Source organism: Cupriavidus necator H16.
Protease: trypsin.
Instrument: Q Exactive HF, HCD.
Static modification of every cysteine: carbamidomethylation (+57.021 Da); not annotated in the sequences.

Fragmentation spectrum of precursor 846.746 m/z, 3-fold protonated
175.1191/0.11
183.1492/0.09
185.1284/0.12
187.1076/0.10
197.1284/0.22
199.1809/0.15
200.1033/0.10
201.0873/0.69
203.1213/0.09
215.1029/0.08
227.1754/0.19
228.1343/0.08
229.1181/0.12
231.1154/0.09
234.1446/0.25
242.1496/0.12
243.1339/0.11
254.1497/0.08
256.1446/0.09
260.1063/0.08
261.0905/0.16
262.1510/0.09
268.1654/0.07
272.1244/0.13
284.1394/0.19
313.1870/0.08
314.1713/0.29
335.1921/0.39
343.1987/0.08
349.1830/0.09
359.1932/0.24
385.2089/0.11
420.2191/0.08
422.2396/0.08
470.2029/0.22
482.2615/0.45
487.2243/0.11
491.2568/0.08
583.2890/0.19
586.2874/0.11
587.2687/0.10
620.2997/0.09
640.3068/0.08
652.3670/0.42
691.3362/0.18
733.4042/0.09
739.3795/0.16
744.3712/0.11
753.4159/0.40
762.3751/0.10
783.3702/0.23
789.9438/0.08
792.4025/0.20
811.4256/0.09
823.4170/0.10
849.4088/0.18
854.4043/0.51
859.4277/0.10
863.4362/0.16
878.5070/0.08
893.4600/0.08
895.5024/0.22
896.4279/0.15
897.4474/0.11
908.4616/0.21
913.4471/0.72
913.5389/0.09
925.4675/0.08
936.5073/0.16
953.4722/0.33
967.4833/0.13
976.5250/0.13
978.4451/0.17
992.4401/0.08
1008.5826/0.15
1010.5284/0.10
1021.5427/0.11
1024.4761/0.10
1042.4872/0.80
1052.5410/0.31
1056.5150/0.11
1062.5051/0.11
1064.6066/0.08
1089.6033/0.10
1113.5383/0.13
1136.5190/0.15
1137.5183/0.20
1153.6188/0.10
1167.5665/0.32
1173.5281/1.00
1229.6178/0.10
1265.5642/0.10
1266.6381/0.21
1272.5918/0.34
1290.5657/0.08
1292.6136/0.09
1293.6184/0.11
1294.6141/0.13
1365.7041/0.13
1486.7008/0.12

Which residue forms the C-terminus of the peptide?
Lysine [K].

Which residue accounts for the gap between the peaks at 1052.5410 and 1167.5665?
Gap: 115.0255 | Match: aspartate (D) | Residue mass: 115.0269

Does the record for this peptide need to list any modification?
Modifications to report: none.

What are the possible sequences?
  AELPWGELGVDVVMECTGLFTSK, probability 99%

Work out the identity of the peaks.
y10 1173.5281, y9 1042.4872, y8 913.4471, b2 201.0873, y4 482.2615, y6 652.3670, y7 753.4159, y3 335.1921, y11 1272.5918, b9 953.4722, b11 1167.5665, b10 1052.5410, b3 314.1713, y2 234.1446, b7 783.3702, internal-PWGE 470.2029, b12 1266.6381, internal-PWGEL 583.2890, internal-PW 284.1394, internal-ME 261.0905, internal-GVD 272.1244, b13 1365.7041, y13 1486.7008, internal-EL 243.1339, internal-LGVD 385.2089, y9-H2O 1024.4761, internal-VD-CO 187.1076, y10^2+ 587.2687, internal-VM 231.1154, internal-VM-CO 203.1213, internal-PW-CO 256.1446, internal-PWGELG 640.3068, internal-VD 215.1029

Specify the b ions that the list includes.
b2, b3, b7, b9, b10, b11, b12 and b13.

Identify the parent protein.
Glyceraldehyde-3-phosphate dehydrogenase, chromosomal (cbbGC, P50321), residues 84 to 106 (other genes whose proteins hold it: 1).